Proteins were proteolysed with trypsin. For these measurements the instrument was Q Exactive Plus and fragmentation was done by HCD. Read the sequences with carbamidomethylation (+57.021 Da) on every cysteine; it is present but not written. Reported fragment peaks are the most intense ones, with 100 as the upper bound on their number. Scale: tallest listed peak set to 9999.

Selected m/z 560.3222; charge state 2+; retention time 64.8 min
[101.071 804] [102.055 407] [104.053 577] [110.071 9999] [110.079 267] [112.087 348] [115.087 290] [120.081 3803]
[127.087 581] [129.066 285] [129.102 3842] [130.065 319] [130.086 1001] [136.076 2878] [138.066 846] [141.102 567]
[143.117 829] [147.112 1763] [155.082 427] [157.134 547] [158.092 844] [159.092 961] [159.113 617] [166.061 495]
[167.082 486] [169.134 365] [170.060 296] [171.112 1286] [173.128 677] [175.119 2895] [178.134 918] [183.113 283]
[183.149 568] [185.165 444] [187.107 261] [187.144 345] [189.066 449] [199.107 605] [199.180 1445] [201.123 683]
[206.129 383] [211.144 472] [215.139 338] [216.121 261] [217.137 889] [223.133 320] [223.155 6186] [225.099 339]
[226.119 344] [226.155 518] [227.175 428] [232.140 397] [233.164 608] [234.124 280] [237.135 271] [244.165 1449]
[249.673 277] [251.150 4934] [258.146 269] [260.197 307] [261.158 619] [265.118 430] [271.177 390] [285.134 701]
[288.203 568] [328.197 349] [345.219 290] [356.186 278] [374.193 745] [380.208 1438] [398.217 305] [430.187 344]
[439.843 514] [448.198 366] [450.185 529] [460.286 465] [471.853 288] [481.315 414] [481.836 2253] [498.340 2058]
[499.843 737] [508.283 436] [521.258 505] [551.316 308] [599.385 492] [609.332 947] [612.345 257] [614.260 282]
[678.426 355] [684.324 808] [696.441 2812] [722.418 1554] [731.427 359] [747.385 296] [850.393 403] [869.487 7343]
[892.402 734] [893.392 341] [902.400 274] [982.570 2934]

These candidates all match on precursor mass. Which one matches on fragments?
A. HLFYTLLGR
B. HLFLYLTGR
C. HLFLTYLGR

C fits best.

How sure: very strong, 99%
Assignments:
- immonium H, 110.071
- immonium R-17, 112.087
- immonium F, 120.081
- immonium Y, 136.076
- internal-LG-28, 143.117
- y1-17, 158.092
- internal-LG, 171.112
- y1, 175.119
- internal-LT-28, 187.144
- internal-LT, 215.139
- a2, 223.155
- y2, 232.140
- internal-LF-28, 233.164
- b2, 251.150
- internal-LF, 261.158
- internal-TY, 265.118
- y3-17, 328.197
- y3, 345.219
- b3-18, 380.208
- b3, 398.217
- y4, 508.283
- parent-18^2+, 551.316
- y5, 609.332
- b5, 612.345
- y6, 722.418
- y7, 869.487
- y8, 982.570